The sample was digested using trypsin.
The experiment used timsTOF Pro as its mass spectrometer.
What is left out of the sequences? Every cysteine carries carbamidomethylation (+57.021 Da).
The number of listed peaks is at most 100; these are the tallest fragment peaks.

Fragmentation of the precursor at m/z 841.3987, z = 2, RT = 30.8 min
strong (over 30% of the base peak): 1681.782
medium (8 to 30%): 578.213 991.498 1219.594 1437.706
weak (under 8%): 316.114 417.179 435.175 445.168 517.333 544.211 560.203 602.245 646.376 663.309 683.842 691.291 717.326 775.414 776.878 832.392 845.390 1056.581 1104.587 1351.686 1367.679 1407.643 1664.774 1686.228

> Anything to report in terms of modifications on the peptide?
No.

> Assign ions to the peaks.
517.333,y4
646.376,y5 +E
775.414,y6 +E
991.498,y8 +TD
1104.587,y9 +I
1219.594,y10 +D
683.842,y11²⁺ +F
1437.706,y12 +A
776.878,y13²⁺ +D
316.114,b3 +EDA
578.213,b5 +FD
691.291,b6 +I
445.168,b4-H2O
560.203,b5-H2O
832.392,precursor-H2O²⁺
1681.782,precursor

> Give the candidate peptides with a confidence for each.
EDAFDITDEEKIEK
Probability correct: 0.99

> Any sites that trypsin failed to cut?
Count: 1. Location: after K11.

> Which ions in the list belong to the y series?
y4, y5, y6, y8, y9, y10, y11, y12 and y13.

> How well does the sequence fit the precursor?
Taking 841.3938 as the calculated m/z, the error equals +5.8 ppm.